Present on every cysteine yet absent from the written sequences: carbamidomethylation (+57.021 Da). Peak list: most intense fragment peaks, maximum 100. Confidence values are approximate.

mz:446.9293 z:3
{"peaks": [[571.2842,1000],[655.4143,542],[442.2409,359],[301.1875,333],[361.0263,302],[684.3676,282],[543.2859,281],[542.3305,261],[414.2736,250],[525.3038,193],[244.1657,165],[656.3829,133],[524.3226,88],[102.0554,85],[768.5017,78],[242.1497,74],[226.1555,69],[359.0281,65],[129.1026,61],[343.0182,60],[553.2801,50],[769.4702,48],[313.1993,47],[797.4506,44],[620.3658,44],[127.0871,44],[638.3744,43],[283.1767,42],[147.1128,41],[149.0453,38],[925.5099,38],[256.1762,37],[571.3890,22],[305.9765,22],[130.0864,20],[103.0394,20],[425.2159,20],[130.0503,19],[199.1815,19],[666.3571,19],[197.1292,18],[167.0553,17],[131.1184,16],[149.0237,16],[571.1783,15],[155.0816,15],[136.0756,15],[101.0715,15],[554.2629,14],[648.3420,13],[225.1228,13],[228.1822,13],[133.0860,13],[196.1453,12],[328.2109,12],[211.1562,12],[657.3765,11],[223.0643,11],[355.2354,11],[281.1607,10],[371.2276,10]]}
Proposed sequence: RVGEEILQLGPK (confident, 99%)
Matched intensity: 79%
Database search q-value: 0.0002
Species: Clostridioides difficile
Peak labels: 147.1128 -> y1 | 244.1657 -> y2 | 301.1875 -> y3 | 414.2736 -> y4 | 542.3305 -> y5 | 655.4143 -> y6 | 328.2109 -> y6++ | 768.5017 -> y7 | 256.1762 -> b2 | 313.1993 -> b3 | 442.2409 -> b4 | 571.2842 -> b5 | 684.3676 -> b6 | 797.4506 -> b7 | 925.5099 -> b8 | 129.1026 -> y1-H2O | 130.0864 -> y1-NH3 | 226.1555 -> y2-H2O | 283.1767 -> y3-H2O | 525.3038 -> y5-NH3 | 425.2159 -> b4-NH3 | 554.2629 -> b5-NH3 | 666.3571 -> b6-H2O | 228.1822 -> a2 | 543.2859 -> a5 | 127.0871 -> internal GP-CO | 155.0816 -> internal GP | 242.1497 -> internal LQ | 355.2354 -> internal ILQ | 101.0715 -> immonium Q | 102.0554 -> immonium E

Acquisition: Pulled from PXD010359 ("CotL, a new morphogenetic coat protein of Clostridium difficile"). The sample was sourced from Clostridioides difficile 630. Sample details: strain: 630; material: spores; extract: total spore proteins, urea 8 M. Protease for the digest: trypsin. Recorded with HCD fragmentation (instrument: Q Exactive HF).